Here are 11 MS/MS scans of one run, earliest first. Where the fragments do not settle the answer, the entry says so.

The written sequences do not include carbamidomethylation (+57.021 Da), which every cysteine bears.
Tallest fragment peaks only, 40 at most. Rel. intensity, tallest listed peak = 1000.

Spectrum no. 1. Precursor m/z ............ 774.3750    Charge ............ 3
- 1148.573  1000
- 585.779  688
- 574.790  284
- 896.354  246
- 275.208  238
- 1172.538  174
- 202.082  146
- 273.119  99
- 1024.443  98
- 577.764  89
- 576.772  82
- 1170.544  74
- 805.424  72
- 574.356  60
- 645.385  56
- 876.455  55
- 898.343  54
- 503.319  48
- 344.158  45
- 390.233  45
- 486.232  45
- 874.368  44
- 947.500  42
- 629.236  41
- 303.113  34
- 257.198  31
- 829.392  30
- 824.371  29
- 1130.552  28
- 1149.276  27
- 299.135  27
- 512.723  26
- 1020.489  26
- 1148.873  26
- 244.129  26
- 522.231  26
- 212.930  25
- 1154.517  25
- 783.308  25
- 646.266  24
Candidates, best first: unknown

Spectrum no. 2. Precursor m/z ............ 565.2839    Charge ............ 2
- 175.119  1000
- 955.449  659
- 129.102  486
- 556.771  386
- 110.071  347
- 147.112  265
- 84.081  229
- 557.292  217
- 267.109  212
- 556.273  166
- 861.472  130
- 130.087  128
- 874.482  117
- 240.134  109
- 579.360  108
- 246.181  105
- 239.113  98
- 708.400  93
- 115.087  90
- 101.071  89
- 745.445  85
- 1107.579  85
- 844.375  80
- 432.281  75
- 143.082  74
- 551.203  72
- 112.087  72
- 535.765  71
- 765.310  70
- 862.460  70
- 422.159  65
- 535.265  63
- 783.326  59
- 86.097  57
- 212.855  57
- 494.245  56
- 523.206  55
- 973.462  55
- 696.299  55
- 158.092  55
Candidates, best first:
- AAQEEYIKR, carrying a sodium ion in place of a proton (+21.982 Da) at an undetermined site (90%)
Peak annotations: [(175.119, "y1"), (579.360, "y4"), (708.400, "y5"), (494.245, "y7^2+"), (143.082, "b2"), (422.159, "b4"), (551.203, "b5"), (955.449, "b8"), (158.092, "y1-NH3"), (115.087, "a2"), (556.273, "precursor-H2O^2+"), (556.771, "precursor-NH3^2+"), (84.081, "immonium K-NH3"), (86.097, "immonium L/I"), (101.071, "immonium Q"), (112.087, "immonium R-NH3")]

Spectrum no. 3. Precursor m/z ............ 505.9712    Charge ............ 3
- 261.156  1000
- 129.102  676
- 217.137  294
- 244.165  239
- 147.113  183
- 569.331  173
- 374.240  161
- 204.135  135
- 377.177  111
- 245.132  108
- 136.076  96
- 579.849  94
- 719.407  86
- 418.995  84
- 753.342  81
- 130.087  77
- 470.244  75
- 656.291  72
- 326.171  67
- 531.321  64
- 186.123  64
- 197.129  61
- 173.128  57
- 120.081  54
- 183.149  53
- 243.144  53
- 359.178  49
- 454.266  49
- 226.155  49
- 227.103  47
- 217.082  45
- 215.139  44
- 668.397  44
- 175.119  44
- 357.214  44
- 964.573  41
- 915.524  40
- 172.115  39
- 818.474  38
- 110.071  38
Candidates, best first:
- KVEPPPAKVPEVPK via the M+1 peak (90%)
Peak annotations: [(147.113, "y1"), (244.165, "y2"), (569.331, "y5"), (668.397, "y6"), (531.321, "y10^2+"), (579.849, "y11^2+"), (357.214, "b3"), (454.266, "b4"), (719.407, "b7"), (129.102, "y1-H2O"), (130.087, "y1-NH3"), (226.155, "y2-H2O"), (326.171, "int(VEP)")]

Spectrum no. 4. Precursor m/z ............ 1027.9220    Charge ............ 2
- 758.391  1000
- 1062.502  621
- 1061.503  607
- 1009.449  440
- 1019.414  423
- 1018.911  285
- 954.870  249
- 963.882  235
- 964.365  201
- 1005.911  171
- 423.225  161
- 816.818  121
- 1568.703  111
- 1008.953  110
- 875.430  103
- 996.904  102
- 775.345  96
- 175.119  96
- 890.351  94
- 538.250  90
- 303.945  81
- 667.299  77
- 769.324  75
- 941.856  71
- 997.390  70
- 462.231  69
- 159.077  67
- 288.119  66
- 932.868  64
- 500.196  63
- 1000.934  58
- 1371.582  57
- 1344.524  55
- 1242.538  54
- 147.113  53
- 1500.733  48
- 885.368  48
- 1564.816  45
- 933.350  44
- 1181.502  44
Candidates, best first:
- SAETEKEMANMKEDFEK, carrying a calcium ion in place of two protons (+37.947 Da) at an undetermined site (90%)
Peak annotations: [(147.113, "y1"), (423.225, "y3"), (538.250, "y4"), (667.299, "y5"), (1242.538, "y10"), (1371.582, "y11"), (159.077, "b2"), (288.119, "b3"), (816.818, "b14^2+"), (890.351, "b15^2+"), (954.870, "b16^2+"), (1018.911, "precursor-H2O^2+"), (1019.414, "precursor-NH3^2+")]

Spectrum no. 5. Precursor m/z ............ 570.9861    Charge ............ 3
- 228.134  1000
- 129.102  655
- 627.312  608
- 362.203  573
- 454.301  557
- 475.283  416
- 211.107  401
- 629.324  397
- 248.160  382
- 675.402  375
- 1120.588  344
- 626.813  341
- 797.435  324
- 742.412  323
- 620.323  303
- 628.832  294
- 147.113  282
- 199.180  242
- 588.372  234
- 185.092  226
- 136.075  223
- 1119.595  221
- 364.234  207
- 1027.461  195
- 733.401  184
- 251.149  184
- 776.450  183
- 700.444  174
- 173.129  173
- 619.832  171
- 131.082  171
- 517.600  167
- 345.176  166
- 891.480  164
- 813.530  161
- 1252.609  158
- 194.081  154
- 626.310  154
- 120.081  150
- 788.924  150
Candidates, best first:
- VQLLHTQN[Deamidated]TSLINTK (95%)
Peak annotations: [(147.113, "y1"), (248.160, "y2"), (362.203, "y3"), (475.283, "y4"), (588.372, "y5"), (675.402, "y6"), (776.450, "y7"), (891.480, "y8"), (1120.588, "y10"), (629.324, "y11^2+"), (742.412, "y13^2+"), (228.134, "b2"), (454.301, "b4"), (129.102, "y1-H2O"), (345.176, "y3-NH3"), (620.323, "y11-H2O^2+"), (733.401, "y13-H2O^2+"), (797.435, "y14-H2O^2+"), (211.107, "b2-NH3"), (251.149, "int(LH)"), (364.234, "int(LLH)")]

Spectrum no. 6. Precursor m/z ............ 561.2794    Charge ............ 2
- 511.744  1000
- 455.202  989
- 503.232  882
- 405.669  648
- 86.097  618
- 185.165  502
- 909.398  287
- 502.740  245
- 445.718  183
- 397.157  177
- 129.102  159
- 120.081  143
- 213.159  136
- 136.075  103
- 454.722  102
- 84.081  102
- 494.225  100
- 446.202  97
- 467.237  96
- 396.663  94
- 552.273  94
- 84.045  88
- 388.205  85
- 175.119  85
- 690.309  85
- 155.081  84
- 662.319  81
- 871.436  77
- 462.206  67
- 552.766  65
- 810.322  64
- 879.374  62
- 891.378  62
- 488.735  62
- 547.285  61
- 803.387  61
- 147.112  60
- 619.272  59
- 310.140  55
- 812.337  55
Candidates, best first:
- VLPGVDALSNV with a calcium ion in place of two protons (+37.947 Da) (unlocalised) (75%)
Peak annotations: [(812.337, "y8"), (909.398, "y9"), (213.159, "b2"), (619.272, "b6"), (690.309, "b7"), (803.387, "b8"), (891.378, "y9-H2O"), (185.165, "a2"), (662.319, "a7"), (552.273, "precursor-H2O^2+"), (552.766, "precursor-NH3^2+"), (86.097, "immonium L/I")]

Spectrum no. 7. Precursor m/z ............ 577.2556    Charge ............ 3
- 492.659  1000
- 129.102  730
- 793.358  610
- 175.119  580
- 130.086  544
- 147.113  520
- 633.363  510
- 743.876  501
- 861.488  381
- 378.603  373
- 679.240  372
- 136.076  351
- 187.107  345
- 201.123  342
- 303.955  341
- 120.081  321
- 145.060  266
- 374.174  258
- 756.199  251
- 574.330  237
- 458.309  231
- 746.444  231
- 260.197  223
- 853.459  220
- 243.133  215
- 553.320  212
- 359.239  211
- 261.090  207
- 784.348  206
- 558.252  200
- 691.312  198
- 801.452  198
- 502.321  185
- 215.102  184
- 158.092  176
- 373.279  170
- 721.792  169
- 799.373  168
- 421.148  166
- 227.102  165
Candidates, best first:
- GSGEEEEIDIMELLK + a calcium ion in place of two protons (+37.947 Da) (site open) (90%)
Peak annotations: [(147.113, "y1"), (260.197, "y2"), (373.279, "y3"), (502.321, "y4"), (633.363, "y5"), (746.444, "y6"), (861.488, "y7"), (793.358, "y13^2+"), (145.060, "b2"), (756.199, "b7"), (129.102, "y1-H2O"), (130.086, "y1-NH3"), (691.312, "y11-H2O^2+"), (784.348, "y13-H2O^2+"), (374.174, "int(IME)")]

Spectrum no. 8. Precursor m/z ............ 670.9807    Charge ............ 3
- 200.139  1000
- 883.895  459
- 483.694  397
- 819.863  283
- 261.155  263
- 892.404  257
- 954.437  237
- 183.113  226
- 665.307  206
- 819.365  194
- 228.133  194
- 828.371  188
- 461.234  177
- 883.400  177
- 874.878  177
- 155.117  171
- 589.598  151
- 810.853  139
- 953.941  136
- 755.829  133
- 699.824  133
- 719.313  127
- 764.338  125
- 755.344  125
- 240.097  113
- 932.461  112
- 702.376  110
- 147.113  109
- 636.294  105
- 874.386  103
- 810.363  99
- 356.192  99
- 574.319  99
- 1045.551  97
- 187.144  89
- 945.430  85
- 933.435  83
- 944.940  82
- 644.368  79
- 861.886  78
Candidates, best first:
- NLQQEISDLTEQIAEGGK with a calcium ion in place of two protons (+37.947 Da); the site is not settled (90%)
Peak annotations: [(147.113, "y1"), (261.155, "y3"), (461.234, "y5"), (574.319, "y6"), (702.376, "y7"), (932.461, "y9"), (1045.551, "y10"), (699.824, "y13^2+"), (764.338, "y14^2+"), (828.371, "y15^2+"), (892.404, "y16^2+"), (228.133, "b2"), (356.192, "b3"), (755.344, "y14-H2O^2+"), (755.829, "y14-NH3^2+"), (819.365, "y15-H2O^2+"), (819.863, "y15-NH3^2+"), (883.400, "y16-H2O^2+"), (883.895, "y16-NH3^2+"), (200.139, "a2"), (665.307, "precursor-NH3^3+")]

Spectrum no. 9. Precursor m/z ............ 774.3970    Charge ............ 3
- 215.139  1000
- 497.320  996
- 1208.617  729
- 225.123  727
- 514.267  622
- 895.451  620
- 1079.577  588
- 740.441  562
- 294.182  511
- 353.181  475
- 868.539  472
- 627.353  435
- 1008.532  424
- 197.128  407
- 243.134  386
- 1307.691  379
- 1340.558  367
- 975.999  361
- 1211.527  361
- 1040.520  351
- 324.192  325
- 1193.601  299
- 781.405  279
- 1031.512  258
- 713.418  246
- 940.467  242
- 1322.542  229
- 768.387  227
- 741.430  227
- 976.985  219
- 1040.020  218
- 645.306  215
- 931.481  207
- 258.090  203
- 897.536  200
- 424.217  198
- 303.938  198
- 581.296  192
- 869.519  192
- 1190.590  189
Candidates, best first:
- ELQAFENIEDEIKLIGYFK and a sodium ion in place of a proton (+21.982 Da), position not fixed by the fragments (90%)
Peak annotations: [(294.182, "y2"), (514.267, "y4"), (627.353, "y5"), (740.441, "y6"), (868.539, "y7"), (940.467, "y15^2+"), (975.999, "y16^2+"), (1040.020, "y17^2+"), (243.134, "b2"), (1211.527, "b10"), (1340.558, "b11"), (931.481, "y15-H2O^2+"), (1031.512, "y17-NH3^2+"), (225.123, "b2-H2O"), (353.181, "b3-H2O"), (424.217, "b4-H2O"), (1322.542, "b11-H2O"), (895.451, "b15-H2O^2+"), (215.139, "a2"), (768.387, "precursor-H2O^3+"), (1040.520, "y17^2+ 13C")]

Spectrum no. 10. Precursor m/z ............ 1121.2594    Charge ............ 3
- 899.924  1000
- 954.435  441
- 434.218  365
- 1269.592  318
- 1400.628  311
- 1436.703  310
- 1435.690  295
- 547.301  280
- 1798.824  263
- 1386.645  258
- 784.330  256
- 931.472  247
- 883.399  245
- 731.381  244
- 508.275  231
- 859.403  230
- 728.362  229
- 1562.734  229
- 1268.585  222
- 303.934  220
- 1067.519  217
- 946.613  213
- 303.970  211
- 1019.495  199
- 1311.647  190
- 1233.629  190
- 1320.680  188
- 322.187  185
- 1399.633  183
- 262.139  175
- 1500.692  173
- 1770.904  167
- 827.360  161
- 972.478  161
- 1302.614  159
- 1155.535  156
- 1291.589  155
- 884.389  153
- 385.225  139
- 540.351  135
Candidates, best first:
- AILKNPPVILYDEATSSLDSITEETILGAMR via the M+1 peak (60%)
Peak annotations: [(434.218, "y4"), (547.301, "y5"), (1233.629, "y11"), (1320.680, "y12"), (1435.690, "y13"), (540.351, "b5"), (946.613, "b9"), (322.187, "y6-NH3^2+"), (1436.703, "y13 13C")]

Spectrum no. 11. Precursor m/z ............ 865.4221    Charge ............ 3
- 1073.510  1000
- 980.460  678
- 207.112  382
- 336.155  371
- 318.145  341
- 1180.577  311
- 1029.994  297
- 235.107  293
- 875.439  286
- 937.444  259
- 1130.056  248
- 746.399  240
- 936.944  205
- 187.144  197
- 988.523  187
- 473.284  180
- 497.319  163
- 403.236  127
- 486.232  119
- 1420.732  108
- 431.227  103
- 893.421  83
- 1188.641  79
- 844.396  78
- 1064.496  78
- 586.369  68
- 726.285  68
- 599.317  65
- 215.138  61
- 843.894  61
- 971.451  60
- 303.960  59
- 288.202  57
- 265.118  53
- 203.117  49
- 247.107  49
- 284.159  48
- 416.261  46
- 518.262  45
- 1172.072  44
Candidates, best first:
- AYTISVSSVEDTMSLLECLGQIR plus a sodium ion in place of a proton (+21.982 Da), site not determined (90%)
Peak annotations: [(288.202, "y2"), (416.261, "y3"), (473.284, "y4"), (586.369, "y5"), (746.399, "y6"), (875.439, "y7"), (988.523, "y8"), (1188.641, "y10"), (1420.732, "y12"), (843.894, "y14^2+"), (893.421, "y15^2+"), (936.944, "y16^2+"), (980.460, "y17^2+"), (1029.994, "y18^2+"), (1073.510, "y19^2+"), (1130.056, "y20^2+"), (1180.577, "y21^2+"), (235.107, "b2"), (336.155, "b3"), (971.451, "y17-H2O^2+"), (1064.496, "y19-H2O^2+"), (1172.072, "y21-NH3^2+"), (318.145, "b3-H2O"), (431.227, "b4-H2O"), (518.262, "b5-H2O"), (207.112, "a2"), (187.144, "int(TI-CO)"), (215.138, "int(TI)"), (247.107, "int(YT-H2O)"), (265.118, "int(YT)"), (844.396, "y14^2+ 13C"), (937.444, "y16^2+ 13C")]

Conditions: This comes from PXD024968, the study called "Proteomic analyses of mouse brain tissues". Taxon: Mus musculus. Digestion was done with trypsin. Run on Q Exactive HF, fragmented with HCD.